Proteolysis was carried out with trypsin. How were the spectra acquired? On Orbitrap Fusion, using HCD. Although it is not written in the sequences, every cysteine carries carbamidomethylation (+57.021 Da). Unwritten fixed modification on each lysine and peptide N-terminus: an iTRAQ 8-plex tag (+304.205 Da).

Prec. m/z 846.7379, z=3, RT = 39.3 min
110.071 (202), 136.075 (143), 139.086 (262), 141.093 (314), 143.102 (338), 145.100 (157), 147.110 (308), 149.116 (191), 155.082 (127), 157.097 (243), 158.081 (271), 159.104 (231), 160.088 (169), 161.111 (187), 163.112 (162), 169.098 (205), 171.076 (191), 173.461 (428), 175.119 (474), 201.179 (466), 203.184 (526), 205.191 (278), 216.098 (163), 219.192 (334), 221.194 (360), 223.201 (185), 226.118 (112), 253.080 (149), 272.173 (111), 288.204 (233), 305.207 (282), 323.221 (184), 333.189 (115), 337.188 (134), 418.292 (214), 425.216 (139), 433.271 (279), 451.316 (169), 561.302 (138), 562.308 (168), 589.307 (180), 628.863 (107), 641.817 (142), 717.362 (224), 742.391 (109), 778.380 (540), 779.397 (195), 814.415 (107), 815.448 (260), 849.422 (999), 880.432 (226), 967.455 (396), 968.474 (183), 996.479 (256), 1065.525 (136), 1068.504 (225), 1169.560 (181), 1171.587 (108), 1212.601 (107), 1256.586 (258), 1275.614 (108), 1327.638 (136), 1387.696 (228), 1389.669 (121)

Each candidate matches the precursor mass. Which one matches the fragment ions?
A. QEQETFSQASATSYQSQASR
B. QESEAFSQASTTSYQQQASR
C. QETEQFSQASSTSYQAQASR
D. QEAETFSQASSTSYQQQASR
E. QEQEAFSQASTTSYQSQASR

B, peptide QESEAFSQASTTSYQQQASR. Per candidate, the matched b and y ions number 5 for A, 15 for B, 5 for C, 9 for D and 4 for E.

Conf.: almost certain
Matched peaks:
imm Y: 136.075
y1: 175.119
y3: 333.189
b1: 433.271
b2: 562.308
y5: 589.307
y6: 717.362
b4: 778.380
b5: 849.422
y7: 880.432
y8: 967.455
b6: 996.479
b7-18: 1065.525
y9: 1068.504
y10: 1169.560
y11: 1256.586
y12: 1327.638